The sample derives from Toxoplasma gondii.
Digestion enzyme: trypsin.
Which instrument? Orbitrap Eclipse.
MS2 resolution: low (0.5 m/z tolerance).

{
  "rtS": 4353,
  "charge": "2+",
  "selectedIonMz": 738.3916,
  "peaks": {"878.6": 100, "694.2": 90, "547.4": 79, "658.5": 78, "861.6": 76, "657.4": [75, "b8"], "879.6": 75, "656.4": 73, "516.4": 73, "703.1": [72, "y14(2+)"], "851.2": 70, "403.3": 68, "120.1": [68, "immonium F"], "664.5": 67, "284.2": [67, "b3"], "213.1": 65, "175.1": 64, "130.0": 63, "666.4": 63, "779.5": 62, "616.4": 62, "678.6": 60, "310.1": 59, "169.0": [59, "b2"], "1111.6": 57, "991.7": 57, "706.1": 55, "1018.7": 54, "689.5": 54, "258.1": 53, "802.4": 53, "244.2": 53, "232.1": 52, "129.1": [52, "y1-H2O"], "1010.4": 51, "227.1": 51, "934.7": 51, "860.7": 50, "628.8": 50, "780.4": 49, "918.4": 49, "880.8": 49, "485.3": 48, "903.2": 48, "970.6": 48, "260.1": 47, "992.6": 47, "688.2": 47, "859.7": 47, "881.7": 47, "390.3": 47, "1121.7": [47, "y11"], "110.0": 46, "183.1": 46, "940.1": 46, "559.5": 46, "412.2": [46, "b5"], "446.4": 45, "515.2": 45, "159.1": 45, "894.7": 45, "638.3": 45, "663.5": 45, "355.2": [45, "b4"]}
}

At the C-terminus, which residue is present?
Lysine, K.

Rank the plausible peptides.
  APDAGSTGVIAFIEK, probability 99%

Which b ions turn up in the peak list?
b2, b3, b4, b5 and b8.

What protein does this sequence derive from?
Protein phosphatase 2C domain-containing protein (TGME49_202610, S8GEE0), residues 548 to 562.